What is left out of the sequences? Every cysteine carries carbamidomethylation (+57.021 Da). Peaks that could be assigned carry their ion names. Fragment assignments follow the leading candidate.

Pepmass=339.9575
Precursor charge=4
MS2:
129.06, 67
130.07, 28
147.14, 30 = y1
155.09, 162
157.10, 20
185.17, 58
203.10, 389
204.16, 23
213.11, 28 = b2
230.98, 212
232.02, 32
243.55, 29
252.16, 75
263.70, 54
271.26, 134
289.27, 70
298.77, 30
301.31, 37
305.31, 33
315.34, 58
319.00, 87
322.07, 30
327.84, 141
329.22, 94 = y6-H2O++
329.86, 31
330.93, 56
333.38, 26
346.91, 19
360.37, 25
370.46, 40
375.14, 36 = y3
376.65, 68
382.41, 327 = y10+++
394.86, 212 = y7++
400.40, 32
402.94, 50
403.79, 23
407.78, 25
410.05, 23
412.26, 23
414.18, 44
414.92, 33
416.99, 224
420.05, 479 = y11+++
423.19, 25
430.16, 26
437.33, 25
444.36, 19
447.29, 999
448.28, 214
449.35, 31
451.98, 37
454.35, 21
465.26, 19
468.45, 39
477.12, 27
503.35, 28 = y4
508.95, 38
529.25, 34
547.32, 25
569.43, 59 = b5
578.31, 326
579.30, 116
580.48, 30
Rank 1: VIKEVLGDKVEK (99%)
Mods: none
Calculated monoisotopic mass: 1355.8024 Da
Backbone bonds with an ion: 6 of 11
Residues the ladder does not order: K3-V5, L6-D8, V10-E11

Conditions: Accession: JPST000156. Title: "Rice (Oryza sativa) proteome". The sample was sourced from Oryza sativa. Experimental condition: material: undifferentiated cultured cells; extract: tryptic digest. Peptides were produced with trypsin as the protease. Spectra were acquired on LTQ Orbitrap. Fragment tolerance: 0.5 m/z.